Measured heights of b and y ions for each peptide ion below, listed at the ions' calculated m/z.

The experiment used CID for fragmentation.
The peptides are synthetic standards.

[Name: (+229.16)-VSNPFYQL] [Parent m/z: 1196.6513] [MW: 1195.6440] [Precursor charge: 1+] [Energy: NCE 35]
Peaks
416.27 <6.0> (b2+)
530.31 <36.0> (b3+)
627.37 <9.0> (b4+)
667.34 <14.0> (y5+)
774.43 <44.0> (b5+)
781.39 <2.0> (y6+)
868.42 <3.0> (y7+)
937.50 <85.0> (b6+)
1065.56 <100.0> (b7+)
$$$$

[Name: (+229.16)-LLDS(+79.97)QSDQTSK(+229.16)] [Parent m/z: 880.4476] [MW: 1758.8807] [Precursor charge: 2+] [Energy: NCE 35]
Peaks
343.25 <19.0> (b1+)
376.28 <30.0> (y1+)
456.34 <19.0> (b2+)
463.31 <19.0> (y2+)
564.36 <13.0> (y3+)
571.37 <100.0> (b3+)
652.78 <2.0> (y9++)
692.41 <82.0> (y4+)
709.32 <1.0> (y10++)
738.36 <8.0> (b4+)
807.44 <16.0> (y5+)
866.42 <2.0> (b5+)
894.47 <16.0> (y6+)
953.45 <4.0> (b6+)
1022.53 <27.0> (y7+)
1068.48 <43.0> (b7+)
1189.53 <39.0> (y8+)
1196.54 <5.0> (b8+)
1297.59 <2.0> (b9+)
1304.56 <7.0> (y9+)
1384.62 <2.0> (b10+)
1417.64 <6.0> (y10+)
$$$$

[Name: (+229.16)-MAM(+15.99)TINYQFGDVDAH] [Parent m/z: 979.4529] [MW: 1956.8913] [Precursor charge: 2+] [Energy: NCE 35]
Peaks
342.14 <22.2> (y3+)
361.21 <11.1> (b1+)
432.25 <22.2> (b2+)
441.21 <33.3> (y4+)
579.28 <11.1> (b3+)
613.26 <55.6> (y6+)
680.33 <22.2> (b4+)
760.33 <66.7> (y7+)
793.41 <77.8> (b5+)
888.38 <11.1> (y8+)
907.46 <66.7> (b6+)
1051.45 <33.3> (y9+)
1070.52 <77.8> (b7+)
1165.49 <44.4> (y10+)
1198.58 <100.0> (b8+)
1278.57 <11.1> (y11+)
1345.65 <55.6> (b9+)
1379.62 <11.1> (y12+)
1402.67 <11.1> (b10+)
1517.70 <66.7> (b11+)
1616.77 <44.4> (b12+)
1731.79 <77.8> (b13+)
1802.83 <100.0> (b14+)
$$$$

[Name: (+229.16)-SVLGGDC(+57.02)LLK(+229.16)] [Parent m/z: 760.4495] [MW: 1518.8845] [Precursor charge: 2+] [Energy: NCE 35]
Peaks
317.20 <35.0> (b1+)
376.28 <54.0> (y1+)
416.27 <56.0> (b2+)
489.36 <30.0> (y2+)
529.35 <61.0> (b3+)
586.38 <26.0> (b4+)
602.44 <14.0> (y3+)
643.40 <14.0> (b5+)
762.47 <7.0> (y4+)
877.50 <11.0> (y5+)
918.46 <16.0> (b7+)
934.52 <24.0> (y6+)
991.54 <100.0> (y7+)
1031.54 <28.0> (b8+)
1104.63 <68.0> (y8+)
1144.62 <47.0> (b9+)
1203.70 <22.0> (y9+)
$$$$

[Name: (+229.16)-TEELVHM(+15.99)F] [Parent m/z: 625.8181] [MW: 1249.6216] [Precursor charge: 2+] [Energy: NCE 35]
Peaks
313.12 <17.0> (y2+)
450.18 <30.0> (y3+)
460.26 <6.0> (b2+)
469.76 <85.0> (b6++)
543.28 <100.0> (b7++)
549.25 <3.0> (y4+)
589.30 <8.0> (b3+)
662.33 <3.0> (y5+)
702.39 <17.0> (b4+)
791.38 <2.0> (y6+)
801.46 <79.0> (b5+)
920.42 <1.0> (y7+)
938.51 <31.0> (b6+)
$$$$

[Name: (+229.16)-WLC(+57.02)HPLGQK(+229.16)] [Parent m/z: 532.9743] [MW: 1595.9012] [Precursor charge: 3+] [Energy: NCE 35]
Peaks
337.72 <2.0> (y4++)
376.28 <17.0> (y1+)
386.25 <86.0> (y5++)
413.72 <30.0> (b4++)
416.25 <5.0> (b1+)
454.78 <4.0> (y6++)
462.24 <11.0> (b5++)
504.33 <37.0> (y2+)
518.78 <33.0> (b6++)
547.29 <5.0> (b7++)
561.36 <100.0> (y3+)
591.34 <2.0> (y8++)
611.32 <9.0> (b8++)
674.44 <20.0> (y4+)
689.36 <26.0> (b3+)
771.49 <29.0> (y5+)
826.42 <75.0> (b4+)
$$$$

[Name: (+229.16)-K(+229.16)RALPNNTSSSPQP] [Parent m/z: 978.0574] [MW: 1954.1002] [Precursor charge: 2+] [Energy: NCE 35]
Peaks
341.18 <4.0> (y3+)
515.25 <2.0> (y5+)
587.43 <4.0> (b1+)
602.28 <1.0> (y6+)
626.90 <3.0> (b7++)
677.42 <4.0> (b8++)
684.85 <5.0> (y13++)
703.33 <5.0> (y7+)
720.94 <16.0> (b9++)
743.53 <9.0> (b2+)
764.45 <14.0> (b10++)
807.97 <20.0> (b11++)
814.57 <10.0> (b3+)
817.37 <6.0> (y8+)
856.50 <10.0> (b12++)
920.53 <100.0> (b13++)
927.65 <27.0> (b4+)
931.41 <13.0> (y9+)
1024.70 <1.0> (b5+)
1028.46 <8.0> (y10+)
1138.75 <3.0> (b6+)
1212.59 <2.0> (y12+)
1252.79 <4.0> (b7+)
1353.84 <3.0> (b8+)
1368.69 <4.0> (y13+)
1440.87 <2.0> (b9+)
1614.93 <11.0> (b11+)
$$$$